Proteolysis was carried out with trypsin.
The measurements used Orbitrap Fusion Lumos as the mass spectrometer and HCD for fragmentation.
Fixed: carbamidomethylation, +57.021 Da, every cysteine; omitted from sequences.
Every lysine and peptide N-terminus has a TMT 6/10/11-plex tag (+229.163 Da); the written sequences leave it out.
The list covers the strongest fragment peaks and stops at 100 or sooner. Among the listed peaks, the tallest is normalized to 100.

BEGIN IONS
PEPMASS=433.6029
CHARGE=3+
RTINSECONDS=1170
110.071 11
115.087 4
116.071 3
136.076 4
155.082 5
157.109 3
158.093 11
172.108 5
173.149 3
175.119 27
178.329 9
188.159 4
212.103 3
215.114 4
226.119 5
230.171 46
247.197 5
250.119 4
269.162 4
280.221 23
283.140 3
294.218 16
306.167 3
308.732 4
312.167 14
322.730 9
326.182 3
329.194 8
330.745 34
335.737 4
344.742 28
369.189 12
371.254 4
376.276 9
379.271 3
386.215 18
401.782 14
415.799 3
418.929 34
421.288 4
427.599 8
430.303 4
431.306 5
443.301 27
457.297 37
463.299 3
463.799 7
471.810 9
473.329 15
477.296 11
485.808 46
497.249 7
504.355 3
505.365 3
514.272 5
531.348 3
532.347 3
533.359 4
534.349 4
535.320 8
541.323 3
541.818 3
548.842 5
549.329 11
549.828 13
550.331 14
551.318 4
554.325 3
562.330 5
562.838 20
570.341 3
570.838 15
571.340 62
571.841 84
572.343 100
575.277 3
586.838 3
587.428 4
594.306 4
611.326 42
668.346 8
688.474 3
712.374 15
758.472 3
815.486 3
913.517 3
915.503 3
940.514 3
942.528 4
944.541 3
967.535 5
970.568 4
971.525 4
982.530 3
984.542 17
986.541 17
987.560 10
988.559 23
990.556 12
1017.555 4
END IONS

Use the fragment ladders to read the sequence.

Converting the precursor at m/z 433.6029 (3+) to neutral mass gives 1297.787 Da.

Beginning at water plus a proton (19.018), read the y ions from the C-terminus:
y1 175.119: +156.101 = R
y3 329.194: +154.075 = maybe G + P; order not shown
y4 386.215: +57.021 = G
y5 514.272: +128.057 = Q
y6 611.326: +97.054 = P
y7 712.374: +101.048 = T
Subtract the last y ion from the whole peptide (MH+): 586.42 = K(+229.16) with the terminal +229.16

Take a proton (1.007) as the start and read the b series from the N-terminus:
b1 587.428: +586.421 = K(+229.16) with the terminal +229.16
b2 688.474: +101.046 = T

From these steps alone: KTPQG<gap 154.075>R.

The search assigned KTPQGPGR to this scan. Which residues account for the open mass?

PG weighs 154.074, for the gap of 154.075.
Whole peptide: calculated 1297.787 Da, measured 1297.787.

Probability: 99%
Ion assignments: 175.119 -> y1, 329.194 -> y3, 386.215 -> y4, 514.272 -> y5, 611.326 -> y6, 306.167 -> y6++, 712.374 -> y7, 587.428 -> b1, 294.218 -> b1++, 688.474 -> b2, 344.742 -> b2++, 457.297 -> b4++, 485.808 -> b5++, 157.109 -> y1-H2O, 158.093 -> y1-NH3, 215.114 -> y2-NH3, 312.167 -> y3-NH3, 369.189 -> y4-NH3, 497.249 -> y5-NH3, 335.737 -> b2-H2O++, 477.296 -> b5-NH3++, 427.599 -> precursor-H2O+++, 212.103 -> int(GPG), 283.140 -> int(PQG), 230.171 -> cleaved tag